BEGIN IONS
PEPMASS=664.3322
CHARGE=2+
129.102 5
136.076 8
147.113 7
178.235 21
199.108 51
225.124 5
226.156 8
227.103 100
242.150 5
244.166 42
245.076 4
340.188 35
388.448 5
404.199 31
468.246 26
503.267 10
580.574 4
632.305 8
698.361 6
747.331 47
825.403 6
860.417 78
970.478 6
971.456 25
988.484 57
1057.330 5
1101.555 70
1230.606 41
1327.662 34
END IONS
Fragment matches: {"147.113": "y1", "244.166": "y2", "404.199": "y3", "503.267": "y4", "632.305": "y5", "747.331": "y6", "860.417": "y7", "988.484": "y8", "1101.555": "y9", "1230.606": "y10", "227.103": "b2", "340.188": "b3", "468.246": "b4", "825.403": "b7", "129.102": "y1-H2O", "226.156": "y2-H2O", "970.478": "y8-H2O", "971.456": "y8-NH3", "199.108": "a2", "1327.662": "precursor", "242.150": "internal-IQ", "245.076": "internal-DE"}
Candidate sequences:
1) PEIQIDEVC[Carbamidomethyl]PK, probability 99%
Mass error: +0.7 ppm; Intensity explained: 93%; Bonds covered: 10 of 10; Source protein: DNA-directed RNA polymerase I subunit RPA49-like (LOC113491633, A0A7E5V891); Protein positions: 2-12; Measured neutral mass: 1326.650 Da

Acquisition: Species listed for the study: Spodoptera frugiperda and Trichoplusia ni. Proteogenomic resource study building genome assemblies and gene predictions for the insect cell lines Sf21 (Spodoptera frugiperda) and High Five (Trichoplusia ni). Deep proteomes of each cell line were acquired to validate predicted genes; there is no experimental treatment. The sample: strain: High Five; material: cells; extract: tryptic peptides, high pH reversed-phase prefractionated; method: MaxQuant Andromeda peak list, HCD FTMS. Proteolytic enzyme: trypsin. Peaks come from MaxQuant's processed lists, in which most multiply charged fragments are given as 1+.